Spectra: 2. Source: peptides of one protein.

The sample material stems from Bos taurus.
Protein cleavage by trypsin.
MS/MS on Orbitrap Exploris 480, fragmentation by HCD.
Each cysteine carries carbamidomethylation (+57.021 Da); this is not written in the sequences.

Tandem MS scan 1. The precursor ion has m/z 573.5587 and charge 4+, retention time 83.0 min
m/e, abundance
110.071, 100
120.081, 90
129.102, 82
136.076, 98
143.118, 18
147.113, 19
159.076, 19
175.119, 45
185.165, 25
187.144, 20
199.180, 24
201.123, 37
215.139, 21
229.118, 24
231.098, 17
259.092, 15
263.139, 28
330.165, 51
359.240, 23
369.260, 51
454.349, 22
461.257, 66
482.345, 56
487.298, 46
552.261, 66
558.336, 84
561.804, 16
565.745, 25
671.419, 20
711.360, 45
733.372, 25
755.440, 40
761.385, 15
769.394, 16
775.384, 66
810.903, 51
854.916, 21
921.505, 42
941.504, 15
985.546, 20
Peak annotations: y1 175.12, y3 359.24, y4 487.30, y5 558.34, y6 671.42, y9 985.55, y10^2 561.80, y13^2 733.37, y16^2 854.92, b3 369.26, b4 482.35, b7 755.44, b9 941.50, b13^2 711.36, b14^2 775.38, b15^2 810.90, a4 454.35, TG internal 159.08, IT-CO internal 187.14, DI-CO internal 201.12, IT internal 215.14, DI internal 229.12, Imm-H 110.07
Interpretation: RIVITGDADIDHDQALAQAIR (prob. 0.99)

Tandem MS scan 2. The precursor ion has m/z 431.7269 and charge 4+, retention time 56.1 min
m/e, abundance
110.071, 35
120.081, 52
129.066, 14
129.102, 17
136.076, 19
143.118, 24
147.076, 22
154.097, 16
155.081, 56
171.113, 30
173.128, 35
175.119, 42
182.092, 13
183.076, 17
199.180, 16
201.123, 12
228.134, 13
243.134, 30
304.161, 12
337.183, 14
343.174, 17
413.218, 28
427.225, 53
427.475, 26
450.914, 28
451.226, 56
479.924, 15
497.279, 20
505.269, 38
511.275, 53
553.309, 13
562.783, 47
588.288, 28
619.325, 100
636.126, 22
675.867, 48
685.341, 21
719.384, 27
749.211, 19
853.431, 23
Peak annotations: y1 175.12, y2 304.16, y3 451.23, y4 588.29, y5 685.34, y5^2 343.17, y7 853.43, y8^2 505.27, y8^3 337.18, y9^2 562.78, y10^2 619.33, y10^3 413.22, y11^2 675.87, y11^3 450.91, y12^2 719.38, y12^3 479.92, b2-H2O 182.09, b2-NH3 183.08, b10-H2O^2 511.28, prec-NH3^4 427.48, SL-CO internal 173.13, SL internal 201.12, Imm-H 110.07, Imm-F 120.08
Interpretation: QASSLIDRPAPHFER (prob. 0.99)

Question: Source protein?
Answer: Protein 4.1 (EPB41L2, A0A3Q1LWK1).

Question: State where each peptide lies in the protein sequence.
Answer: QASSLIDRPAPHFER (515-529), RIVITGDADIDHDQALAQAIR (999-1019).

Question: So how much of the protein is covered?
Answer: 3% of the sequence (36 out of 1046 residues).